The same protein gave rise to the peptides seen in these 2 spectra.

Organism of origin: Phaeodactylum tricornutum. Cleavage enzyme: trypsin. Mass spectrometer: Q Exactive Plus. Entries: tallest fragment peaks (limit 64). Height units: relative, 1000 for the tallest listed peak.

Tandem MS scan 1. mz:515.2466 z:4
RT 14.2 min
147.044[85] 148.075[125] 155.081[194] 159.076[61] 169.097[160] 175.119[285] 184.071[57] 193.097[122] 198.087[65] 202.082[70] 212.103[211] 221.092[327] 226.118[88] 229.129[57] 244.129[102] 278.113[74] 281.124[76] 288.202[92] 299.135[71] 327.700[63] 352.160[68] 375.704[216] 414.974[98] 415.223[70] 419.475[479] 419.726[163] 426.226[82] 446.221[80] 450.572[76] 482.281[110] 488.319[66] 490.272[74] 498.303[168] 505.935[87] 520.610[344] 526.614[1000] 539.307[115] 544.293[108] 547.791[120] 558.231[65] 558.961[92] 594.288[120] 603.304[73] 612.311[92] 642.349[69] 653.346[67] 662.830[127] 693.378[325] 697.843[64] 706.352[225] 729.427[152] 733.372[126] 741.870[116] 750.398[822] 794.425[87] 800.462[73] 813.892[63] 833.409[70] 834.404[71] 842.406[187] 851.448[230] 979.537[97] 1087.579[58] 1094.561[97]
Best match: YGGPGGSASTEDKTPNGH[+57.0215]LR [90%]
Fragment annotation: 750.40 [y6], 221.09 [b2], 175.12 [y1], 851.45 [y7], 706.35 [y12²⁺], 375.70 [y6²⁺], 212.10 [internal-PN], 155.08 [internal-GP], 842.41 [y16²⁺], 662.83 [y11²⁺], 733.37 [y6-NH3], 193.10 [a2], 594.29 [y17³⁺], 547.79 [y9²⁺], 741.87 [y13²⁺], 539.31 [y4], 482.28 [y3], 244.13 [internal-DK], 979.54 [y8], 1094.56 [y9], 288.20 [y2], 612.31 [y10²⁺], 426.23 [y7²⁺], 490.27 [y8²⁺], 278.11 [b3], 603.30 [y10-H2O²⁺], 299.14 [internal-PGGS], 833.41 [y16-H2O²⁺], 202.08 [internal-GGS], 653.35 [y5], 558.23 [b7-H2O], 697.84 [y12-NH3²⁺], 813.89 [y15²⁺], 159.08 [internal-SA], 184.07 [internal-GGS-H2O]

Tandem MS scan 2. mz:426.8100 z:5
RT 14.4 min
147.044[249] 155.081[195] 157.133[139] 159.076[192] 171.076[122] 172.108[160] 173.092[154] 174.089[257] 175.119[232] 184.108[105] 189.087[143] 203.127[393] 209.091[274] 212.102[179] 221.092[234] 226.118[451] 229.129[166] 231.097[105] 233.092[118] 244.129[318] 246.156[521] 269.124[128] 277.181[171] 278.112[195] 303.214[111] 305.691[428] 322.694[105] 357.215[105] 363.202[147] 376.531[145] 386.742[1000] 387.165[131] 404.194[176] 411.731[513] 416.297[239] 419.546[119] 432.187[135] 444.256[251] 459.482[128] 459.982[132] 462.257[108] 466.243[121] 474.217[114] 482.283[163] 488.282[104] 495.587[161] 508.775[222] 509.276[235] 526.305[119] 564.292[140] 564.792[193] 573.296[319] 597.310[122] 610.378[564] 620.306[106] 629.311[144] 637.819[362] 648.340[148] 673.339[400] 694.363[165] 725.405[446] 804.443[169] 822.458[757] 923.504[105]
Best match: YGGPGGSASTEDKTPN[+0.9840]GHLRK [99%]
Fragment annotation: 822.46 [y7], 610.38 [y5], 411.73 [y7²⁺], 725.41 [y6], 305.69 [y5²⁺], 416.30 [y3], 221.09 [b2], 278.11 [b3], 212.10 [internal-GGP], 404.19 [a5], 277.18 [y4²⁺], 648.34 [y11²⁺], 363.20 [y6²⁺], 432.19 [b5], 269.12 [internal-GGPG], 466.24 [y12³⁺], 526.31 [y9²⁺], 474.22 [internal-TEDK], 303.21 [y2], 462.26 [y8²⁺], 923.50 [y8]

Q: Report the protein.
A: Plant heme peroxidase family profile domain-containing protein (PHATRDRAFT_47395, B7G386).

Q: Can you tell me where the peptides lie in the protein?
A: YGGPGGSASTEDKTPNGHLR (175-194), YGGPGGSASTEDKTPNGHLRK (175-195).

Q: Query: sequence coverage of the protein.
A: They cover 6% of the protein, 21 of its 331 residues.